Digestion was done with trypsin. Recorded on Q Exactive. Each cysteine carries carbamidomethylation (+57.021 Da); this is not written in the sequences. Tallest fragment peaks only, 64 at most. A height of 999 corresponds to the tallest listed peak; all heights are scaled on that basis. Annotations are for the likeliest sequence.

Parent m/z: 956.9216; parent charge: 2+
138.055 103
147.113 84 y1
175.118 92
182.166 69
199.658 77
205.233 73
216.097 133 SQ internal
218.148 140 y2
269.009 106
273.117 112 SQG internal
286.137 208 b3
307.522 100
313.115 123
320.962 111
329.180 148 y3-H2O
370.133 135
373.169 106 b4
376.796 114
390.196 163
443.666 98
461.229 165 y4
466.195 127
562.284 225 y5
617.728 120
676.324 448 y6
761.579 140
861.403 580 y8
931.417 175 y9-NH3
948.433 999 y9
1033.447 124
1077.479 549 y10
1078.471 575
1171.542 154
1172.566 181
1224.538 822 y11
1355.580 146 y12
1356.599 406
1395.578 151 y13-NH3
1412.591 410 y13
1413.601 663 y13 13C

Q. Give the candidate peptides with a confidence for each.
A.
#1 LGDSQGMFESGQNTNEAK, 0.99

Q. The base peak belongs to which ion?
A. m/z 948.433 is due to y9, that is, the last 9 residues (SGQNTNEAK), charge 1+.

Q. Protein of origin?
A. SLC8A (MEDL_14092, A0A8S3QRW6), residues 488 to 505.

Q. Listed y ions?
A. y1, y2, y4, y5, y6, y8, y9, y10, y11, y12 and y13.

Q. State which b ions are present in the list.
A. b3 and b4.